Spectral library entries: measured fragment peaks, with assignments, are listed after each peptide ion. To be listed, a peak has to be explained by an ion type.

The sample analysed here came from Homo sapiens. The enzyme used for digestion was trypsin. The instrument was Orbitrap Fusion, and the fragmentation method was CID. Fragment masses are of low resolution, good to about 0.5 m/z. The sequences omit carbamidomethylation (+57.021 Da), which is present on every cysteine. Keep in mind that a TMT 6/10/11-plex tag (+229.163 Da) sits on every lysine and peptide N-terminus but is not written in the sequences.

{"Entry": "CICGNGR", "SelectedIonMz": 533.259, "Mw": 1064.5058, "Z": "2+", "ions": [[362.2, 36, "a1"], [390.2, 84, "b1"], [403.2, 26, "y4"], [503.3, 88, "b2"], [504.3, 26, "b2 isotope"], [524.1, 100, "parent-H2O^2"], [563.2, 45, "y5"], [663.3, 65, "b3"], [676.3, 61, "y6"], [720.4, 37, "b4"], [834.4, 52, "b5"], [835.4, 30, "b5 isotope"], [891.4, 51, "b6"], [892.4, 27, "b6 isotope"]]}
Match confidence: confident, 99%

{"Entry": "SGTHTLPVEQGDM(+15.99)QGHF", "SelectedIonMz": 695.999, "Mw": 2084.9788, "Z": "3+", "ions": [[357.2, 32, "b5^2"], [413.9, 26, "b6^2"], [475.3, 10, "b3"], [511.7, 11, "b8^2"], [576.4, 15, "b9^2"], [612.4, 8, "b4"], [631.0, 100, "y11^2"], [635.1, 17, "y5"], [640.3, 13, "b10^2"], [669.0, 24, "b11^2"], [678.4, 12, "y12-H2O^2"], [687.5, 20, "y12^2"], [713.3, 11, "b5"], [726.6, 8, "b12^2"], [807.3, 18, "y7"], [826.5, 54, "b6"], [827.4, 24, "b6 isotope"], [918.4, 7, "y8-NH3"], [1064.4, 8, "y9"], [1260.5, 29, "y11"], [1261.5, 18, "y11 isotope"]]}
Match confidence: fairly confident, 95%

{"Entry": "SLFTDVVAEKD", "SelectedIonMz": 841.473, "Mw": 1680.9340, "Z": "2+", "ions": [[317.2, 17, "b1"], [430.3, 22, "b2"], [491.3, 36, "y2"], [549.4, 12, "a3"], [577.4, 20, "b3"], [578.4, 10, "b3 isotope"], [620.5, 23, "y3"], [678.5, 10, "b4"], [691.4, 54, "y4"], [692.3, 10, "y4 isotope"], [775.2, 64, "b10^2"], [790.5, 34, "y5"], [793.5, 100, "b5"], [794.5, 41, "b5 isotope"], [832.4, 42, "parent-H2O^2"], [889.5, 64, "y6"], [890.6, 30, "y6 isotope"], [892.6, 34, "b6"], [893.5, 17, "b6 isotope"], [991.6, 29, "b7"], [992.6, 11, "b7 isotope"], [1004.6, 14, "y7"], [1062.7, 20, "b8"], [1063.7, 11, "b8 isotope"], [1105.6, 24, "y8"], [1106.7, 13, "y8 isotope"], [1191.7, 22, "b9"], [1192.7, 12, "b9 isotope"], [1252.7, 19, "y9"], [1365.9, 10, "y10"]]}
Match confidence: confident, 99%

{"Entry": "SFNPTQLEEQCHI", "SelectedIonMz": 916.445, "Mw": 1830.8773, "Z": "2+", "ions": [[578.3, 65, "b3"], [579.2, 21, "b3 isotope"], [686.3, 23, "y5"], [776.5, 20, "b5"], [815.4, 32, "y6"], [851.1, 100, "b12^2"], [904.4, 47, "b6"], [905.5, 21, "b6 isotope"], [907.8, 83, "parent-H2O^2"], [1017.6, 42, "b7"], [1018.7, 24, "b7 isotope"], [1146.6, 34, "b8"], [1147.6, 20, "b8 isotope"], [1254.6, 26, "y10"], [1255.7, 19, "y10 isotope"], [1275.7, 40, "b9"], [1276.7, 26, "b9 isotope"], [1403.8, 35, "b10"], [1404.8, 36, "b10 isotope"], [1563.9, 34, "b11"], [1564.9, 24, "b11 isotope"]]}
Match confidence: confident, 99%